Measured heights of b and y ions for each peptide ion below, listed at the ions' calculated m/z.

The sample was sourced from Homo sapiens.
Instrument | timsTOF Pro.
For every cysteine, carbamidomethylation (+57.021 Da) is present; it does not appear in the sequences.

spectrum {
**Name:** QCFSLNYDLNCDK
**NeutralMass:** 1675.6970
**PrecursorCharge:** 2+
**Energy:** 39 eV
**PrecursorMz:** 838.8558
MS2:
[262.1397, 1.000](y2+) [289.0965, 0.206](b2+) [422.1704, 0.758](y3+) [523.1970, 0.121](b4+) [536.2133, 0.612](y4+)
[636.2810, 0.636](b5+) [649.2974, 0.388](y5+) [764.3243, 0.291](y6+) [927.3876, 0.442](y7+) [1041.4305, 0.291](y8+)
[1154.5146, 0.146](y9+) [1241.5466, 0.315](y10+) [1388.6151, 0.442](y11+)
}

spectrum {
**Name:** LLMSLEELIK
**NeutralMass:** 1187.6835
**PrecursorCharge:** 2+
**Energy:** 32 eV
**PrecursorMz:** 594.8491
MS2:
[373.2809, 0.401](y3+) [445.2479, 0.188](b4+) [631.3661, 0.262](y5+) [687.3746, 0.365](b6+) [744.4502, 0.663](y6+)
[816.4172, 0.074](b7+) [831.4822, 0.755](y7+) [962.5227, 1.000](y8+) [1075.6068, 0.135](y9+)
}

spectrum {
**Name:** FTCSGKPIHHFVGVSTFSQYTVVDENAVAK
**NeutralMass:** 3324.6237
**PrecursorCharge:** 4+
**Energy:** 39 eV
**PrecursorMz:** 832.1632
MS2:
[317.2183, 0.155](y3+) [409.1540, 0.201](b3+) [423.2218, 0.185](y8++) [553.2075, 0.201](b5+) [583.2822, 0.253](b10++)
[604.8115, 0.139](y11++) [631.3409, 0.312](y6+) [681.3025, 0.207](b6+) [706.3506, 0.179](b12++) [734.8613, 0.147](b13++)
[746.3679, 0.165](y7+) [778.3552, 0.050](b7+) [784.3956, 0.191](b14++) [827.9116, 0.264](b15++) [845.4363, 1.000](y8+)
[878.4354, 0.163](b16++) [879.9308, 0.085](y16++) [929.4651, 0.187](y17++) [944.5048, 0.159](y9+) [951.9696, 0.177](b17++)
[995.4857, 0.233](b18++) [1028.4982, 0.123](b9+) [1045.5524, 0.042](y10+) [1059.5149, 0.121](b19++) [1141.0466, 0.165](b20++)
[1165.5571, 0.068](b10+) [1208.6157, 0.274](y11+) [1412.6736, 0.040](b25++)
}

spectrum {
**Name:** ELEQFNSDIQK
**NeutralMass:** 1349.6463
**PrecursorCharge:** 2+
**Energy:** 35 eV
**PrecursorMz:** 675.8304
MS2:
[275.1714, 1.000](y2+) [647.3035, 0.643](b5+) [704.3574, 0.544](y6+) [851.4258, 0.589](y7+) [979.4843, 0.544](y8+)
}

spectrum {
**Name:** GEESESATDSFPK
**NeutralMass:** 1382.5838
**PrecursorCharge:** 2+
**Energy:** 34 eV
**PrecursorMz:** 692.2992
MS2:
[391.2340, 1.000](y3+) [593.2930, 0.831](y5+) [690.2577, 0.678](b7+) [694.3406, 0.593](y6+) [765.3777, 0.441](y7+)
[852.4098, 0.771](y8+) [981.4524, 0.373](y9+) [1068.4844, 0.559](y10+) [1197.5270, 0.652](y11+)
}

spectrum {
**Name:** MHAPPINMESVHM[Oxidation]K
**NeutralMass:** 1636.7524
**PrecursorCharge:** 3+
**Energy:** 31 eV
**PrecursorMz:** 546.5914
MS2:
[269.1067, 0.523](b2+) [340.1438, 1.000](b3+) [431.2071, 0.236](y3+) [437.1966, 0.555](b4+) [439.1989, 0.627](y7++)
[496.2204, 0.327](y8++) [530.2755, 0.414](y4+) [534.2493, 0.405](b5+) [617.3076, 0.223](y5+) [647.3334, 0.532](b6+)
[746.3307, 0.545](b13++) [746.3502, 0.200](y6+) [761.3763, 0.341](b7+) [877.3906, 0.341](y7+) [892.4168, 0.754](b8+)
[991.4335, 0.227](y8+) [1104.5176, 0.368](y9+)
}